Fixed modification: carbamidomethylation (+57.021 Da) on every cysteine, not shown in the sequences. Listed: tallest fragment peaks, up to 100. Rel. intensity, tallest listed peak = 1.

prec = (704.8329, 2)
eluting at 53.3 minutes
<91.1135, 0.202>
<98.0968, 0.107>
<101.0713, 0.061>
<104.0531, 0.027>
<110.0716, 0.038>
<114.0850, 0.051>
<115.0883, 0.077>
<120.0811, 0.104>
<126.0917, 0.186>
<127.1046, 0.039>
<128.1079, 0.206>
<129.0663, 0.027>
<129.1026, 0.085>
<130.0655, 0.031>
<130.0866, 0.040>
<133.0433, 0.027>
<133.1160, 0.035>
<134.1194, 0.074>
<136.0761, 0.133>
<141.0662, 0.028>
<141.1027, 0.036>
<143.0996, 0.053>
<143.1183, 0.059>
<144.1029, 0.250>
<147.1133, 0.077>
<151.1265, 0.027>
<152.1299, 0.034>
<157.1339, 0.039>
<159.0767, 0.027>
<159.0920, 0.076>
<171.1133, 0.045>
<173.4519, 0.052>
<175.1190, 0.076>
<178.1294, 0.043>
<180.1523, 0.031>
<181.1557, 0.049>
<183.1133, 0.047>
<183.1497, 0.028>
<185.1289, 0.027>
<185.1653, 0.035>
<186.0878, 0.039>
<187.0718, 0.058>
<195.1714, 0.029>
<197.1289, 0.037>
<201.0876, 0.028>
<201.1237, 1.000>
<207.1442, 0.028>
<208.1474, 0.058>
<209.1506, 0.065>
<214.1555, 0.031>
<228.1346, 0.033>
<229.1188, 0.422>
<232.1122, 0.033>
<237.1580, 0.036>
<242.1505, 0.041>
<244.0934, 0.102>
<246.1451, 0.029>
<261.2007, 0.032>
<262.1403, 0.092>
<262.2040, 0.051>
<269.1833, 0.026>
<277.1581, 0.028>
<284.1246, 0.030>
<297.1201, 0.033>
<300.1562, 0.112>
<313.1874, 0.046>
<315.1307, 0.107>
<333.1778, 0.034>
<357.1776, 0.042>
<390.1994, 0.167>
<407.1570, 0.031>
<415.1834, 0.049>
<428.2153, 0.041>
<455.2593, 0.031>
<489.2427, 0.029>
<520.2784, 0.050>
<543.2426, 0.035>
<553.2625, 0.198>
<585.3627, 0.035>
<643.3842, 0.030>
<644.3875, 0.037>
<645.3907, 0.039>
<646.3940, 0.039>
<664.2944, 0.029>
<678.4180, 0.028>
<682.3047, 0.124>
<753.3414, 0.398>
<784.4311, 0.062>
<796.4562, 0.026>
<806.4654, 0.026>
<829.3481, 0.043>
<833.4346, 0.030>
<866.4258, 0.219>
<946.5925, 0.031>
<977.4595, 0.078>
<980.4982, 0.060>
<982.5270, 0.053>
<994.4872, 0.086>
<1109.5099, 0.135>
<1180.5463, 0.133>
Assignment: N(deam)LADQLAEYGADK [secure, 99%]
Theoretical neutral mass: 1407.6518 Da
Error: -0.4 ppm
Intensity explained: 56%
Cleavages seen: 11 of 12
Precursor neutral mass: 1407.651 Da
Order not fixed by the main ion series: N1-L2
Peak identities:
201.1237 a2
229.1188 b2
753.3414 y7
866.4258 y8
553.2625 y5
390.1994 y4
1109.5099 y10
1180.5463 y11
136.0761 immonium Y
682.3047 y6
300.1562 b3
315.1307 int. ADQ
244.0934 int. DQ
262.1403 y2
994.4872 y9
129.1026 y1-H2O
977.4595 y9-NH3
147.1133 y1
101.0713 immonium Q
187.0718 int. AD
415.1834 b4
313.1874 int. QLA
357.1776 int. DQL
428.2153 int. LADQ
242.1505 int. QL
130.0866 y1-NH3
157.1339 int. LA-CO
543.2426 b5
333.1778 y3
214.1555 int. QL-CO
407.1570 int. YGAD
664.2944 y6-H2O
201.0876 int. AE
185.1289 int. LA
129.0663 int. GA
159.0767 int. AD-CO

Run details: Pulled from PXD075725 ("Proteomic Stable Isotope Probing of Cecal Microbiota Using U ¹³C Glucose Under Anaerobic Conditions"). Recorded for this sample: organism: mouse cecal microbiota; treatment: 100% U-13C glucose labelling; medium: deoxygenated M9 medium with 0.3 g/L sodium thioglycolate; setting: anaerobic incubation. Protease used: trypsin. Measured on Orbitrap Fusion Lumos (HCD).